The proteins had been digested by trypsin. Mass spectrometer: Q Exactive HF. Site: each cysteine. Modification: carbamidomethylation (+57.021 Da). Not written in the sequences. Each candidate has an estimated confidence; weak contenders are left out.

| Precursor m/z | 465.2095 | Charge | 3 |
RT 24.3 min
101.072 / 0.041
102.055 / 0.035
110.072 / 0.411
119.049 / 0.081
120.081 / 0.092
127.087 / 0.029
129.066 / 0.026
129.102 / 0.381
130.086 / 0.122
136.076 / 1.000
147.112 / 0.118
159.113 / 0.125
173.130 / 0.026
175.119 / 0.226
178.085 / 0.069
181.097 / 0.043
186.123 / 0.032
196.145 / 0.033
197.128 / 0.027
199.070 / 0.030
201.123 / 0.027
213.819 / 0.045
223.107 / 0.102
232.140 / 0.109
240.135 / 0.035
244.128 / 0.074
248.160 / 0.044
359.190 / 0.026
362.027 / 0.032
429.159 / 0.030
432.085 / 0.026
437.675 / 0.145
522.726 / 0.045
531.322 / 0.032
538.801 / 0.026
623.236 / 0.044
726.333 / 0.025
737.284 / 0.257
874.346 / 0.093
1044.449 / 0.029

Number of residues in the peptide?
Length: 11 residues.

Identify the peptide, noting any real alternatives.
YSVGLHNCCQR
How sure: secure

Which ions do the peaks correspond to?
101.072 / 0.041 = immonium Q
102.055 / 0.035 = ?
110.072 / 0.411 = immonium H
119.049 / 0.081 = ?
120.081 / 0.092 = ?
127.087 / 0.029 = ?
129.066 / 0.026 = ?
129.102 / 0.381 = ?
130.086 / 0.122 = ?
136.076 / 1.000 = immonium Y
147.112 / 0.118 = ?
159.113 / 0.125 = ?
173.130 / 0.026 = ?
175.119 / 0.226 = y1
178.085 / 0.069 = ?
181.097 / 0.043 = ?
186.123 / 0.032 = ?
196.145 / 0.033 = ?
197.128 / 0.027 = ?
199.070 / 0.030 = ?
201.123 / 0.027 = ?
213.819 / 0.045 = ?
223.107 / 0.102 = a2
232.140 / 0.109 = ?
240.135 / 0.035 = ?
244.128 / 0.074 = int SVG
248.160 / 0.044 = ?
359.190 / 0.026 = ?
362.027 / 0.032 = ?
429.159 / 0.030 = y6-NH3 2+
432.085 / 0.026 = ?
437.675 / 0.145 = y6 2+
522.726 / 0.045 = y8 2+
531.322 / 0.032 = ?
538.801 / 0.026 = ?
623.236 / 0.044 = y4
726.333 / 0.025 = ?
737.284 / 0.257 = y5
874.346 / 0.093 = y6
1044.449 / 0.029 = y8